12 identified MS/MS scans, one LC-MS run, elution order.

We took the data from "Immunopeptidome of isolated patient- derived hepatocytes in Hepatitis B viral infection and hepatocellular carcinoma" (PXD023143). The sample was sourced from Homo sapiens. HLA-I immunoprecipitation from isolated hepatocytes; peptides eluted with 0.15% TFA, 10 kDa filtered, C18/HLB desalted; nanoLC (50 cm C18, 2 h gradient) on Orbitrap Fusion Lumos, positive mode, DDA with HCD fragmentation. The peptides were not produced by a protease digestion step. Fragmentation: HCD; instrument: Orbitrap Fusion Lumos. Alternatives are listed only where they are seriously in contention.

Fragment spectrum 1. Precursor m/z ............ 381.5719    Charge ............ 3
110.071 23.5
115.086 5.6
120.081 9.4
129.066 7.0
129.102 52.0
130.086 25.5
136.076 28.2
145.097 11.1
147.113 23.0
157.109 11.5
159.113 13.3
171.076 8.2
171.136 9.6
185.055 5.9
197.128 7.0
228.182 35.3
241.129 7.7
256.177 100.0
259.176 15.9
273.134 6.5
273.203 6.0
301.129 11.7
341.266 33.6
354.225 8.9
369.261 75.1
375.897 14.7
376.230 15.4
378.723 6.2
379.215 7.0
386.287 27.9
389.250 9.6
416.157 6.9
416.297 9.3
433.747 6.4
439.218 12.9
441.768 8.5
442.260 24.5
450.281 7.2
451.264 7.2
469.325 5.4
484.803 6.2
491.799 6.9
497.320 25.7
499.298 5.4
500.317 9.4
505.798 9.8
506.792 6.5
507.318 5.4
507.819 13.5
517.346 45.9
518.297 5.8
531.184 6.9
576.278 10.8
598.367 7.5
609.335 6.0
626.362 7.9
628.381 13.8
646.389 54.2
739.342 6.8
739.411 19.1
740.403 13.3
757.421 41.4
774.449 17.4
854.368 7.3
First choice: RVIQETRLK
ID confidence: 99%
Other candidates: -
Species: Homo sapiens
Fragment annotation: b2 256.177; b3 369.261; y5 646.389; y1-H2O 129.102; y4 517.346; y6-NH3 757.421; a2 228.182; a3 341.266; b4 497.320; y1-NH3 130.086; b7 2+ 442.260; y1 147.113; y6 774.449; y4 2+ 259.176; parent-NH3 3+ 13C 376.230; parent-NH3 3+ 375.897; y5-H2O 628.381; y4-NH3 500.317; b2-NH3 2+ 120.081; y3 416.297; b5 626.362; a5 598.367; y6-NH3 2+ 379.215; b7-NH3 2+ 433.747; y6-H2O 2+ 378.723; y8-H2O 2+ 484.803; b5-NH3 609.335; a4 469.325

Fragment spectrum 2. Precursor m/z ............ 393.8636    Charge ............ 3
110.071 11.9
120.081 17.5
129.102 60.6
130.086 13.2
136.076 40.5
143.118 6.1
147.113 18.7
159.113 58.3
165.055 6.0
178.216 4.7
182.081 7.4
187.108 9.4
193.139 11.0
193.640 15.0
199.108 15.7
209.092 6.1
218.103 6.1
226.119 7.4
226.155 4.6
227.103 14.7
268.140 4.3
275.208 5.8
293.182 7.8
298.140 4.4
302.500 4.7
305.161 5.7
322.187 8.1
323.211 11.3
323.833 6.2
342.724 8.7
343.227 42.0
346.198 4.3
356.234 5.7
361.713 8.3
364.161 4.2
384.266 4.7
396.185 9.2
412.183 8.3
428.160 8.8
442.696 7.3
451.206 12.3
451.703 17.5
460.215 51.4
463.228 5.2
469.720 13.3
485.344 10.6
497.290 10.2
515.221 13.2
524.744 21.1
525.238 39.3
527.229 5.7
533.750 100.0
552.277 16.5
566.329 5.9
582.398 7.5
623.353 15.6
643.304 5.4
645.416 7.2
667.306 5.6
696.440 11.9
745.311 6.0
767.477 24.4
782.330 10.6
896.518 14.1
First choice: IQRDDTERF
ID confidence: 99%
Other candidates: -
Species: Homo sapiens
Fragment annotation: y8 2+ 533.750; y8-NH3 2+ 525.238; y8-H2O 2+ 524.744; imm(F) 120.081; y4 552.277; y7 2+ 469.720; int(QRDD) 515.221; y6 782.330; y2 322.187; y3 2+ 226.119; y2-NH3 305.161; y5 667.306
Likely interfering peptide: SVPEAGGPPIKK/3 at m/z 393.90, with y1 147.113; b2 187.108; y2 275.208; y4 485.344; y5 582.398; y7 696.440; y8 767.477; y9 896.518

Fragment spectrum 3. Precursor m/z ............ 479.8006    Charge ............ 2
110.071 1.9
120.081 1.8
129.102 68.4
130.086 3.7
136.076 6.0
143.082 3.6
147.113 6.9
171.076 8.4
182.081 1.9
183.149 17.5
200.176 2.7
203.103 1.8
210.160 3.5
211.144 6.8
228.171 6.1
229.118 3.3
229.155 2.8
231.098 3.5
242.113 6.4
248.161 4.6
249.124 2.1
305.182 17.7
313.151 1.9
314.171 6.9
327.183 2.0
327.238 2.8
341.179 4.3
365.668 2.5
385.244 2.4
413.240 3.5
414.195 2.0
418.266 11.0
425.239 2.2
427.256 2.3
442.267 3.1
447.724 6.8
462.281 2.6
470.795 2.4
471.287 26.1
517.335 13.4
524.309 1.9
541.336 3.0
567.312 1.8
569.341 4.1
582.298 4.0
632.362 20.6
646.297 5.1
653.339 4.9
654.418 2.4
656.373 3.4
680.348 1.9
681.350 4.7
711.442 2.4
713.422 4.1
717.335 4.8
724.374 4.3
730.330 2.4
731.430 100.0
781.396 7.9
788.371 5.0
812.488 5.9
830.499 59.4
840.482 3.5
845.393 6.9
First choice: KVVDVIGTK
ID confidence: 99%
Other candidates: -
Species: Homo sapiens
Fragment annotation: y7 731.430; y1-H2O 129.102; y8 830.499; parent-NH3 2+ 471.287; y6 632.362; y3 305.182; y5 517.335; y4 418.266; y1 147.113; int(VVD) 314.171; b2-NH3 211.144; b2 228.171; b8 812.488; y2 248.161; y7-H2O 713.422; y1-NH3 130.086; b2-H2O 210.160; int(VVDV) 413.240; b4 442.267; b5 541.336; b3 327.238; a2 200.176; parent-H2O 2+ 470.795; b6 654.418; b7 711.442; int(VDVI) 427.256; b4-NH3 425.239; b5-NH3 524.309

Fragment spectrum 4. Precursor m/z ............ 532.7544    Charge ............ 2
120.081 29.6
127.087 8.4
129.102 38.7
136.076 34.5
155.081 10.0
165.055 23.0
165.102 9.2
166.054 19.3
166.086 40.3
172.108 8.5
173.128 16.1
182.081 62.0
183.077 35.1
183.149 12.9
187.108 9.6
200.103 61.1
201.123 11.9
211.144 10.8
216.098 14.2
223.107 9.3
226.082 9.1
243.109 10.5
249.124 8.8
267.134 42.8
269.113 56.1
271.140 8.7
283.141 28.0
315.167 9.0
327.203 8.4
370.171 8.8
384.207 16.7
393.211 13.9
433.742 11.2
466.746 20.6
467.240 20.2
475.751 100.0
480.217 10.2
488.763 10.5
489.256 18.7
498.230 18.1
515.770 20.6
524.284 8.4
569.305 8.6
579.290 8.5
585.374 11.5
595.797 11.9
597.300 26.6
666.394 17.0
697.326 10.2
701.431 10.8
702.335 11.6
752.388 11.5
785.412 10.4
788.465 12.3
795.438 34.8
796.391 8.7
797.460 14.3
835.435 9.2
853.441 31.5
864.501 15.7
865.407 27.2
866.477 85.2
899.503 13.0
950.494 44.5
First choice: AQPGQSQVSY
ID confidence: 90%
Other candidates: -
Species: Homo sapiens
Fragment annotation: y1 182.081; b2 200.103; y2 269.113; b2-NH3 183.077; imm(Y) 136.076; int(QPG) 283.141; y8 865.407; int(PGQSQV) 597.300; int(PGQSQ) 498.230; b7 697.326; int(SQV) 315.167; int(PGQS) 370.171; b8 796.391; a2 172.108

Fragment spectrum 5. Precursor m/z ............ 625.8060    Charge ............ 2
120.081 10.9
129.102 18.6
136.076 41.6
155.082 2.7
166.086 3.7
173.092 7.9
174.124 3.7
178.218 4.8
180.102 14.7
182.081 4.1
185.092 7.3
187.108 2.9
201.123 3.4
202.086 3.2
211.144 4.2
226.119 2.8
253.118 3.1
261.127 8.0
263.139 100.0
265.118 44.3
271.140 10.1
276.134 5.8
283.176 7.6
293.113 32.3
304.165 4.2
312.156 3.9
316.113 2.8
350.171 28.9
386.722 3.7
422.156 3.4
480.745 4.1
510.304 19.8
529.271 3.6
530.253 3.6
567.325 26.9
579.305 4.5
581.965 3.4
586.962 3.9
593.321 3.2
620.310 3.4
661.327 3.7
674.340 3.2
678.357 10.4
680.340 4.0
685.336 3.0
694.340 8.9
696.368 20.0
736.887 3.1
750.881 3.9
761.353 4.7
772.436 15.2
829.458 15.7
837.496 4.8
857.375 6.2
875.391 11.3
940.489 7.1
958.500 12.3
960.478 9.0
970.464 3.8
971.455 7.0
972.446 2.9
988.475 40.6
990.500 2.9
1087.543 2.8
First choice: YEEGPGKNLPF
ID confidence: 99%
Other candidates: -
Species: Homo sapiens
Fragment annotation: y2 263.139; a2 265.118; imm(Y) 136.076; b9 988.475; b2 293.113; int(PGKNL) 510.304; y8 829.458; y7 772.436; y9 958.500; b8 875.391; imm(F) 120.081; a9 960.478; int(PGK) 283.176; y9-H2O 940.489; b9-NH3 971.455; b8-H2O 857.375; b7 761.353; int(LP) 211.144; b9-H2O 970.464; y7 2+ 386.722; y1 166.086; b3 422.156; int(EEG) 316.113; y10 1087.543; int(GP) 155.082

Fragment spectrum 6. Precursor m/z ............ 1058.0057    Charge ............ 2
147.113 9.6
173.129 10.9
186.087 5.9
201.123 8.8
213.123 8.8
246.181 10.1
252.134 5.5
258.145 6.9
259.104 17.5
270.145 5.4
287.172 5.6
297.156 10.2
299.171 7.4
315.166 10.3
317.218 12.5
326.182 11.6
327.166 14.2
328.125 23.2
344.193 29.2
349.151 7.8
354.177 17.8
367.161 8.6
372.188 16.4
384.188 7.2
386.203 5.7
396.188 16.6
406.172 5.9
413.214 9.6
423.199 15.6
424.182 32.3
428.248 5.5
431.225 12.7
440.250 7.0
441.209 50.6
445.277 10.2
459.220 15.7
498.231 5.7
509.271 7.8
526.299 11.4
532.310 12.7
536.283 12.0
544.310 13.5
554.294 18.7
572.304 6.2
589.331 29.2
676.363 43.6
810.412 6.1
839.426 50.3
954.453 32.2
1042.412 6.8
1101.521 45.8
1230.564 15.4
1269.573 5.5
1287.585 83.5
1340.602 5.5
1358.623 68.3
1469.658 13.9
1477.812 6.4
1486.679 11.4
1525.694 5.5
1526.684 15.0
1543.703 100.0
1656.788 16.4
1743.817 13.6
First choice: GSGGLSIGQAGEFDYSGSQAVK
ID confidence: 99%
Other candidates: -
Species: Homo sapiens
Fragment annotation: y15 1543.703; y12 1287.585; y13 1358.623; b6-H2O 441.209; y8 839.426; y10 1101.521; y7 676.363; y9 954.453; a5 344.193; y6 589.331; b7-H2O 554.294; b5-H2O 354.177; b4 259.104; y16 1656.788; b5 372.188; b6 459.220; y11 1230.564; b16 1526.684; y14-NH3 1469.658; y17 1743.817; a7 544.310; a6 431.225; y5 532.310; y3 317.218; y14 1486.679; int(LS-CO) 173.129; int(SGGL) 315.166; y4 445.277; y2 246.181; y1 147.113; int(LS) 201.123; int(IGQ) 299.171; int(GLS) 258.145; b7 572.304; b10-H2O 810.412; int(GQ) 186.087; int(SIGQ) 386.203; y12-H2O 1269.573; y4-NH3 428.248; y15-H2O 1525.694; y13-H2O 1340.602

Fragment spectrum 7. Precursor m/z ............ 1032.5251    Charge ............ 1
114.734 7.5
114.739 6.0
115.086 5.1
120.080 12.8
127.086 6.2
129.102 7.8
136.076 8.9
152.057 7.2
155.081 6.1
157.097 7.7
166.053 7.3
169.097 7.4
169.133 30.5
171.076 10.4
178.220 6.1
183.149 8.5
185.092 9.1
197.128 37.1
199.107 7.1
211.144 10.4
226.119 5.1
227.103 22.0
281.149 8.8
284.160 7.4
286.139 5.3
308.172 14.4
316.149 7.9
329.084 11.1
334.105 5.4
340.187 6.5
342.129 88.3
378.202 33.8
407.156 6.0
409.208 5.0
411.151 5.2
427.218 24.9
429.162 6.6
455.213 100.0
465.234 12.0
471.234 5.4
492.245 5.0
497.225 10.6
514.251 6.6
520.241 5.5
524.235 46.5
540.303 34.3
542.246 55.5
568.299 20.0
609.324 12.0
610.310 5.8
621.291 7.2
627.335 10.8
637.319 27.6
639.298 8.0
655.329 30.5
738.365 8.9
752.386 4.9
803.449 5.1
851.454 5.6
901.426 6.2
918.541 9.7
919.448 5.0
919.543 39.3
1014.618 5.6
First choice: IPEDLSPVY
ID confidence: 99%
Other candidates: -
Species: Homo sapiens
Fragment annotation: b4 455.213; int(PED) 342.129; int(PEDLS) 542.246; a5 540.303; y3 378.202; b6 655.329; b6-H2O 637.319; a4 427.218; b5 568.299; y4 465.234; a6 627.335; b2 211.144; imm(Y) 136.076; y2 281.149; a2 183.149; int(PEDLSP) 639.298; int(DLS) 316.149; int(SPV) 284.160; b3 340.187; y8-H2O 901.426; b8 851.454; y8 919.448; b7 752.386

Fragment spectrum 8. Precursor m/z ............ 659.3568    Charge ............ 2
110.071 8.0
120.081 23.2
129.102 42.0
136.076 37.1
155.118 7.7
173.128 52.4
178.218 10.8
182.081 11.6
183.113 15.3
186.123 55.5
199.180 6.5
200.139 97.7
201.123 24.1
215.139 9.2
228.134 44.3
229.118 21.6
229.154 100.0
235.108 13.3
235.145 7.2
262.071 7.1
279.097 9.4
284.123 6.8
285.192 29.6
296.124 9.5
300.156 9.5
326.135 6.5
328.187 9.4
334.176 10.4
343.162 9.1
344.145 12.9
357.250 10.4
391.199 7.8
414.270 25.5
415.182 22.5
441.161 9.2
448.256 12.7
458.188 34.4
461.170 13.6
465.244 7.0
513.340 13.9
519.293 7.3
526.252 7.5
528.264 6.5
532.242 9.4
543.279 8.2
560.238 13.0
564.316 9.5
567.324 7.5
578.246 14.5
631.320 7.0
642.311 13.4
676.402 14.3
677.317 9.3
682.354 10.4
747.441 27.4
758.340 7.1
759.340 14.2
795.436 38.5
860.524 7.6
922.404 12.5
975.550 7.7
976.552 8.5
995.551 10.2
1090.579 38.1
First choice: NLDDIAYVGKPL
ID confidence: 99%
Other candidates: -
Species: Homo sapiens
Fragment annotation: y2 229.154; a2 200.139; int(GK) 186.123; b2 228.134; y10 1090.579; imm(Y) 136.076; b4 458.188; int(VGK) 285.192; y7 747.441; y4 414.270; int(LD-CO) 201.123; int(DDIA) 415.182; int(LD) 229.118; y6 676.402; y5 513.340; b6 642.311; int(AY) 235.108; int(LDD) 344.145; int(YVGK) 448.256; y3 357.250; int(AYV) 334.176; int(DIA) 300.156; b4-NH3 441.161; b3 343.162; y9 13C 976.552; int(AYVG) 391.199; y9 975.550; y8 860.524; b3-NH3 326.135

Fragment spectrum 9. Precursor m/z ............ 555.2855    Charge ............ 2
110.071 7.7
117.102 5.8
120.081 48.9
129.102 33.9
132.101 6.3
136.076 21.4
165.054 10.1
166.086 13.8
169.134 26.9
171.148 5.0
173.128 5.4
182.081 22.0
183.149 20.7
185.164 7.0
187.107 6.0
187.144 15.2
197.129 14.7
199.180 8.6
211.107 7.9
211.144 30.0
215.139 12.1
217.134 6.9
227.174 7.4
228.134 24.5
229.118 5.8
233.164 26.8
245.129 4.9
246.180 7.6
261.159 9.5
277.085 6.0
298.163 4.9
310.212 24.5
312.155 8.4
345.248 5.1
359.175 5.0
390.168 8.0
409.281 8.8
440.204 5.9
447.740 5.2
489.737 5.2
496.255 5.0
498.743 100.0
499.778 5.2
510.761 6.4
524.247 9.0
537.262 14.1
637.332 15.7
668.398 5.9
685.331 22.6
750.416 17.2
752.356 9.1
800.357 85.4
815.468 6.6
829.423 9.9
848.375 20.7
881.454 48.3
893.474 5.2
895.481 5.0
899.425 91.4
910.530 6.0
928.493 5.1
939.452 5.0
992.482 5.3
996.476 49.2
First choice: LPVDFERSF
ID confidence: 99%
Other candidates: -
Species: Homo sapiens
Fragment annotation: y8 2+ 498.743; y7 899.425; y6 800.357; y8 996.476; imm(F) 120.081; b2 211.144; int(PV-CO) 169.134; b3 310.212; y5 685.331; a2 183.149; int(PV) 197.129; y1 166.086; int(PVD) 312.155; y8-H2O 2+ 489.737

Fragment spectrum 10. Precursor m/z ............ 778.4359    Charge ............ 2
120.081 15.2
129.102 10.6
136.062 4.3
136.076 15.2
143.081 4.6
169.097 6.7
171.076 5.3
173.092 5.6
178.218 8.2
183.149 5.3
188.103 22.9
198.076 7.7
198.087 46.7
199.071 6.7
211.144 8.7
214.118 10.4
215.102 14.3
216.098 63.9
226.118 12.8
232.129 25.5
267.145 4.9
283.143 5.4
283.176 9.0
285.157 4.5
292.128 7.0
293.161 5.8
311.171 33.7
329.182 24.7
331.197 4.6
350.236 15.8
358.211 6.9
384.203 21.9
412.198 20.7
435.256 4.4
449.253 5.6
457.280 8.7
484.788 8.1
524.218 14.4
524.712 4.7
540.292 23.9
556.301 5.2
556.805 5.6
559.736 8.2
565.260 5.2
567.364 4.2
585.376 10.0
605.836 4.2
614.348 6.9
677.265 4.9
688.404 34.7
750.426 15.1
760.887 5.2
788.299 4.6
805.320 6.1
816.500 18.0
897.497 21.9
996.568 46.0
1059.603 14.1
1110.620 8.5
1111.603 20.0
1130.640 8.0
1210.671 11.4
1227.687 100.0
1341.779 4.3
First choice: NTLPAGWKPLFVNV
ID confidence: 99%
Other candidates: -
Species: Homo sapiens
Fragment annotation: y11 1227.687; b2 216.098; b2-H2O 198.087; y6 688.404; b3-H2O 311.171; y2 232.129; b3 329.182; int(PAGWK) 540.292; a2 188.103; int(PAGW) 412.198; y7 816.500; imm(F) 120.081; y2-NH3 215.102; y9 1059.603; int(PAG) 226.118; y11-NH3 1210.671; y2-H2O 214.118; int(LP) 211.144; int(PLFV) 457.280; y10 1130.640; y11 2+ 614.348; int(PLF) 358.211; int(PA) 169.097; b2-NH3 199.071; int(LP-CO) 183.149; y3 331.197; y11-NH3 2+ 605.836

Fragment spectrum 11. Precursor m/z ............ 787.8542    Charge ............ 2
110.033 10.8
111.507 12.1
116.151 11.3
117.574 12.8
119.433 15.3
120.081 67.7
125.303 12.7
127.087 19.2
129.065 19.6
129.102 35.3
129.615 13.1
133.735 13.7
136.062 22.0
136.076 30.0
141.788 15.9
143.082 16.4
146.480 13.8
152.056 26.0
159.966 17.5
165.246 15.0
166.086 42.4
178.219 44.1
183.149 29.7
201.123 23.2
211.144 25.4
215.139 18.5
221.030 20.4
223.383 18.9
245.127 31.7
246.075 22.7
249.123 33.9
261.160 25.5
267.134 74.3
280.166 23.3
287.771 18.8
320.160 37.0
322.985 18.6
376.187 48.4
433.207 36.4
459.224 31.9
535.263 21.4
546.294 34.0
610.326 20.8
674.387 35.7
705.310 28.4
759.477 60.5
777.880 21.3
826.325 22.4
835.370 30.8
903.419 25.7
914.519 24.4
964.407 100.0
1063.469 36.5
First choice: FPFVDDNEVSSATF
ID confidence: 90%
Other candidates: -
Species: Homo sapiens
Fragment annotation: b8 964.407; y2 267.134; imm(F) 120.081; y1 166.086; y3-H2O 320.160; b9 1063.469; y2-H2O 249.123; int(PFVD) 459.224; b2 245.127; b7 835.370

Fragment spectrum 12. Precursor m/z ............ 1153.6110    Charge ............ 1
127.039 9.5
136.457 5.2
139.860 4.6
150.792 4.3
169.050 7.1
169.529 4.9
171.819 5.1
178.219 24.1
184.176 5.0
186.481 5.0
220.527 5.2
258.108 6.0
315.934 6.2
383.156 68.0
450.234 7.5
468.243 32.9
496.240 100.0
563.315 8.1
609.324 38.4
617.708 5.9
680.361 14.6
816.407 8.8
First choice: [Gln->pyro-Glu]-QGVDLLADAVAV
ID confidence: 90%
Other candidates: -
Species: Homo sapiens
Fragment annotation: b5 496.240; b4 383.156; b6 609.324; a5 468.243; b7 680.361; int(ADA) 258.108